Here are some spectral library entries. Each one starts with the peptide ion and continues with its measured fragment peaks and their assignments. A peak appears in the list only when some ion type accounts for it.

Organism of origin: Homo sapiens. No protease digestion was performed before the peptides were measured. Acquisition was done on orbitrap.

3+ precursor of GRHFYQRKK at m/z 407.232
110.072	7	imm(H)
120.081	18	imm(F)
129.102	42	y1-H2O
130.087	4	y1-NH3
136.076	11	imm(Y)
147.113	5	y1
197.104	2	b2-NH3
214.130	6	b2
275.208	2	y2
351.188	10	b3
361.720	1	y5^2
401.556	4	precursor-NH3^3
431.307	2	y3
498.257	8	b4
559.367	3	y4
722.431	8	y5
1073.575	13	b8
1219.675	100	precursor
ID confidence: firm

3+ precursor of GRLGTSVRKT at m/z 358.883
84.081	4	imm(K-NH3)
86.097	10	imm(L/I)
102.055	6	y1-H2O
120.066	11	y1
197.103	11	b2-NH3
214.130	9	b2
327.215	4	b3
384.236	21	b4
384.271	3	internal-VRK
404.261	12	y3
457.289	4	a5
467.273	5	b5-H2O
471.305	6	internal-SVRK
485.283	8	b5
503.330	15	y4
554.302	4	b6-H2O
572.310	6	b6
573.330	4	y5-NH3
590.363	38	y5
827.484	12	b8
937.565	8	b9-H2O
955.579	47	b9
1074.636	100	precursor
ID confidence: firm

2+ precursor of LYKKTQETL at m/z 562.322
84.082	9	imm(K-NH3)
86.097	83	imm(L/I)
132.102	18	y1
136.076	57	imm(Y)
215.139	6	y2-H2O
233.150	27	y2
249.160	84	a2
277.155	16	b2
292.166	6	internal-YK
719.394	27	y6
829.480	9	y7-H2O
830.467	5	y7-NH3
847.490	100	y7
891.494	14	b7
964.547	16	a8
974.525	14	b8-H2O
992.536	46	b8
1010.554	99	y8
ID confidence: firm